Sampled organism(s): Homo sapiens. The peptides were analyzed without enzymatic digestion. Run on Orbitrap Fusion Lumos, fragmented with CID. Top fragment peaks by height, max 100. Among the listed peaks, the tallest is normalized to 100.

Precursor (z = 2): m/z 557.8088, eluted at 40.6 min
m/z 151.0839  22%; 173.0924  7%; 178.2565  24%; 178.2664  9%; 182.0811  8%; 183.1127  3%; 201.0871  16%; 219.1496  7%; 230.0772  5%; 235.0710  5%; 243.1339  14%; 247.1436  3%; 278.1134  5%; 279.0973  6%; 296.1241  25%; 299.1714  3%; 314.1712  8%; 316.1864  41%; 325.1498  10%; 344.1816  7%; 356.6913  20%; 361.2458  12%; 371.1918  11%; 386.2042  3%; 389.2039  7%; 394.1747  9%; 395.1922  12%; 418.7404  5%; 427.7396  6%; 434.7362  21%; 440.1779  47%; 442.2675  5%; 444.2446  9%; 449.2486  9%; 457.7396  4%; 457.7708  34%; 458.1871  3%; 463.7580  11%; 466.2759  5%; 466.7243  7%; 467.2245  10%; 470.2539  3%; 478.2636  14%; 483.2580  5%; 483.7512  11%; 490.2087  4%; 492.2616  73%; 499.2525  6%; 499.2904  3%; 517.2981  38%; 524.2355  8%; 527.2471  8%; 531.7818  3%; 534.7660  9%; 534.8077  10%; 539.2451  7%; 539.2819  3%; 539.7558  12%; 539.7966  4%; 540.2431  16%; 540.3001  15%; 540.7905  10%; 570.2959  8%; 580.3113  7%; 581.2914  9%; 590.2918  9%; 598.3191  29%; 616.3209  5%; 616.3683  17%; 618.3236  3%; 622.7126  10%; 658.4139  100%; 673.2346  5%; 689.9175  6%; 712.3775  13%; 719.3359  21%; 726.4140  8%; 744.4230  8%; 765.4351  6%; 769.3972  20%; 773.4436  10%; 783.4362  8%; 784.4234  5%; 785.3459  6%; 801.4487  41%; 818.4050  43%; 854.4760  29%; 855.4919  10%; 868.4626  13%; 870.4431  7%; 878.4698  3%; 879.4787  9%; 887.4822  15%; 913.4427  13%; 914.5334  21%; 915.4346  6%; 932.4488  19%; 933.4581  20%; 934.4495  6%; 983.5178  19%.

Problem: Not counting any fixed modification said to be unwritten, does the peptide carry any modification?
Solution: Nope.

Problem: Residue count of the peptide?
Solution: It contains 10 residues.

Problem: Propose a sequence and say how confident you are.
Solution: AEIGQVKQEL
Match probability: 0.99

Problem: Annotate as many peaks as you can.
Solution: y3 (389.2039), y4 (517.2981), y5 (616.3683), y6 (744.4230), y7 (801.4487), y8 (914.5334), y8++ (457.7708), b2 (201.0871), b3 (314.1712), b4 (371.1918), b5 (499.2525), b6 (598.3191), b7 (726.4140), b8 (854.4760), b8++ (427.7396), b9 (983.5178), b9++ (492.2616), y2-H2O (243.1339), y4-H2O (499.2904), y7-H2O (783.4362), y7-NH3 (784.4234), b6-H2O (580.3113), b6-NH3 (581.2914), b8-H2O++ (418.7404), b9-H2O++ (483.2580), b9-NH3++ (483.7512), a2 (173.0924), int IGQ (299.1714), int KQE (386.2042)
Looks chimeric with: AEKNFEVNY, charge 2, m/z 557.26; its peaks: y1 (182.0811), y2 (296.1241), y3 (395.1922), y4 (524.2355), b5 (590.2918), b6 (719.3359), y6 (785.3459), b7 (818.4050), y7 (913.4427), b8 (932.4488)